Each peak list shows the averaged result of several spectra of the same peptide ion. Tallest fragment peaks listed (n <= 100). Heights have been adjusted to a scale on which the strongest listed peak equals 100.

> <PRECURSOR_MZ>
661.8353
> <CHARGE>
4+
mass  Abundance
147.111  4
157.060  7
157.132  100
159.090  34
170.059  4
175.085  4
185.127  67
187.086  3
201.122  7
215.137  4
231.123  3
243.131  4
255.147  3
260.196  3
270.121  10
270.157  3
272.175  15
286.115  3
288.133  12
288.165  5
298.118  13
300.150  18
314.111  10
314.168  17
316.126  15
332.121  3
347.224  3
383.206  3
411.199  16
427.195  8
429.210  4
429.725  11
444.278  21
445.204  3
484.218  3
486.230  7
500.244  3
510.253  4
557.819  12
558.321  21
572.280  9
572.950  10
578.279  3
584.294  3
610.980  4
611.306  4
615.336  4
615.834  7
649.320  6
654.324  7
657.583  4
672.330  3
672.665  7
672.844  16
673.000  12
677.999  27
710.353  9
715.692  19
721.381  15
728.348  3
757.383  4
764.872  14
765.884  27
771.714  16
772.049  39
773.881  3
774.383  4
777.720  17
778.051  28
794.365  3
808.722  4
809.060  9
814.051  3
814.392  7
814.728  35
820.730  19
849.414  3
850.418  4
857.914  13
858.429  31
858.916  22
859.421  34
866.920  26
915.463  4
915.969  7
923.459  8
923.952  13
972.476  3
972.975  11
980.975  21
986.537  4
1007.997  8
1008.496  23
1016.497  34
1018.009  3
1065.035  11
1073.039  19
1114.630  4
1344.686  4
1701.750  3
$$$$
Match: ALEWLADIW(ox)WDDKKHYNPSLK 0.60 or ALEWLADIWW(ox)DDKKHYNPSLK 0.25 or ALEW(ox)LADIWWDDKKHYNPSLK 0.10
Ion assignments, taking the likeliest candidate: a2+ (157.132), b2+ (185.127), y7+ iso1 (859.421), y16++ (1016.497), immonium W (159.090), y7+ (858.429), y18+++ iso1 (778.051), y12++ (765.884), y16+++ (677.999), y13++ (866.920), y4+ (444.278), y5+ (558.321), y15++ (980.975), y19+++ (820.730), y17++ (1073.039), y17+++ (715.692), LAD internal (300.150), y18+++ (777.720), b3+ (314.168), y11++ (672.844), LEW-H2O internal (411.199), y6+ (721.381), EW internal (316.126), EW-H2O internal (298.118), y14++ iso1 (923.952), y13-H2O++ (857.914), y9++ (557.819), EW-CO internal (288.133), y7++ (429.725), y16-NH3++ (1007.997), y14++ (923.459), WLAD internal (486.230), y15+++ (654.324), SL internal (201.122), y1+ (147.111), y11+ (1344.686), LE-CO internal (215.137), y12-NH3++ (757.383), parent-NH3++++ (657.583), y10++ (615.336), LEW internal (429.210), y8+ (986.537), LE internal (243.131), y9+ (1114.630), b4+ (500.244), y15-NH3++ (972.476), y13+++ (578.279), y2+ (260.196), y3+ (347.224)

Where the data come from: Peptide fragmentation: HCD.